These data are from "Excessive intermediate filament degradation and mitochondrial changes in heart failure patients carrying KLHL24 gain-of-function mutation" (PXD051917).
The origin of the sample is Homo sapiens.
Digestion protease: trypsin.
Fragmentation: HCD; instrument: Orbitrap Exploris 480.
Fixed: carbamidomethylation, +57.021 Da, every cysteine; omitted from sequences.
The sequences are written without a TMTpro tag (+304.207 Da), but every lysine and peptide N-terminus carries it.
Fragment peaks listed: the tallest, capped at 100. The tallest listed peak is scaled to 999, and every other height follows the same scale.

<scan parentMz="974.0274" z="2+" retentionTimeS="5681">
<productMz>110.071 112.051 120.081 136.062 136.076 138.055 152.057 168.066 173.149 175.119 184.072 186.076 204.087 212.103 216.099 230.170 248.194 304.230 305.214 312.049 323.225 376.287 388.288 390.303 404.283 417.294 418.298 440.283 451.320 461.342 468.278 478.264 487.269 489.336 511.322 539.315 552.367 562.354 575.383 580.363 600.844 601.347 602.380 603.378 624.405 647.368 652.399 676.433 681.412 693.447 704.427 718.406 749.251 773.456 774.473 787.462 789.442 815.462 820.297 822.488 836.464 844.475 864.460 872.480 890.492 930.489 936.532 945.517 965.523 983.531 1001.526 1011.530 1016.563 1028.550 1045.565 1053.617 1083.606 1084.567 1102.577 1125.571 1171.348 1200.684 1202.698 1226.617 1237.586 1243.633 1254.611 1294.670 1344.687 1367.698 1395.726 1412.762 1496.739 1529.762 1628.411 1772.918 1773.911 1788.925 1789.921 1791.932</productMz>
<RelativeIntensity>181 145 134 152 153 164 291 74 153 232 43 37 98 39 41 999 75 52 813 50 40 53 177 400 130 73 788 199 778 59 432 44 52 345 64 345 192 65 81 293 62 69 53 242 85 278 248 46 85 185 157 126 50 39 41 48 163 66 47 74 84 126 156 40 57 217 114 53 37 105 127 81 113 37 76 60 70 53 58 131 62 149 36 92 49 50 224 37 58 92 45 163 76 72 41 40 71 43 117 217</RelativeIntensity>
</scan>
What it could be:
- LANTCFNEIEK (prob. 99%)
Mods: only the fixed ones | Elemental formula: C73[13C]14H141N17[15N]4O26S | Mass error: -1.3 ppm | Share of listed intensity explained: 42% | Bond coverage: 10 of 10 | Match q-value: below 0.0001 | Organism: Homo sapiens | Neutral mass: 1946.040 Da | Order taken from the database: none
Explained peaks: 305.214 -> cleaved tag, 418.298 -> b1+, 451.320 -> y1+, 390.303 -> a1+, 489.336 -> b2+, 580.363 -> y2+, 603.378 -> b3+, 1254.611 -> b8+, 693.447 -> y3+, 704.427 -> b4+, 864.460 -> b5+, 120.081 -> immonium F, 1125.571 -> b7+, 936.532 -> y5+, 983.531 -> a6+, 1226.617 -> y7-NH3+, 1367.698 -> b9+, 836.464 -> a5+, 1011.530 -> b6+, 575.383 -> a3+, 1496.739 -> b10+, 822.488 -> y4+, 1529.762 -> y10+, 1083.606 -> y6+, 562.354 -> y2-H2O+, 461.342 -> a2+, 1344.687 -> y8+, 1243.633 -> y7+, 1237.586 -> b8-NH3+, 676.433 -> a4+, 965.523 -> parent-NH3++